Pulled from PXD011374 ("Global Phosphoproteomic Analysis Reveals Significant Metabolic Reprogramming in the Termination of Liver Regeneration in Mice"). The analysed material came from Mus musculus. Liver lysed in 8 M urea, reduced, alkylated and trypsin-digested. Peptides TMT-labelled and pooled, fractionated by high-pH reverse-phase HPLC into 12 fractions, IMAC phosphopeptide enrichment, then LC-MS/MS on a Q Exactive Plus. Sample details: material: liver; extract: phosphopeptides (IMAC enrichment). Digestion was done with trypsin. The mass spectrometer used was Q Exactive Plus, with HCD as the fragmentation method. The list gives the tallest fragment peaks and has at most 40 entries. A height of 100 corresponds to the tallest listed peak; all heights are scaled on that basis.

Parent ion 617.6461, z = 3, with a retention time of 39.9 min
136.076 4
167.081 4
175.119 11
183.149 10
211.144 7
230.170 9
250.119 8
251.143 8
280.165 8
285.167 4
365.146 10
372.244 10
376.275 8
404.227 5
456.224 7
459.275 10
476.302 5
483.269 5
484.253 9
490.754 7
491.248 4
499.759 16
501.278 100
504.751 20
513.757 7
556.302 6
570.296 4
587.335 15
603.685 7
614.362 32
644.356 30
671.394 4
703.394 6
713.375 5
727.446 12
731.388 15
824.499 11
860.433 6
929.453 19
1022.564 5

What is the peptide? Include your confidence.
(tmt)-AASQGSES(ph)PLLPTQR
Probability correct: 99%

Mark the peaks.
[(175.119, "y1"), (404.227, "y3"), (501.278, "y4"), (251.143, "y4 2+"), (614.362, "y5"), (727.446, "y6"), (824.499, "y7"), (372.244, "b2"), (459.275, "b3"), (587.335, "b4"), (644.356, "b5"), (731.388, "b6"), (860.433, "b7"), (285.167, "y2-H2O"), (483.269, "y4-H2O"), (484.253, "y4-NH3"), (1022.564, "y9-H3PO4"), (713.375, "b6-H2O"), (929.453, "b8-H3PO4"), (703.394, "a6"), (183.149, "int(PL-CO)"), (211.144, "int(PL)"), (230.170, "whole tag")]

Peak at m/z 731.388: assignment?
Assignment for m/z 731.388: b6, i.e. the first 6 residues (AASQGS), charge 1+.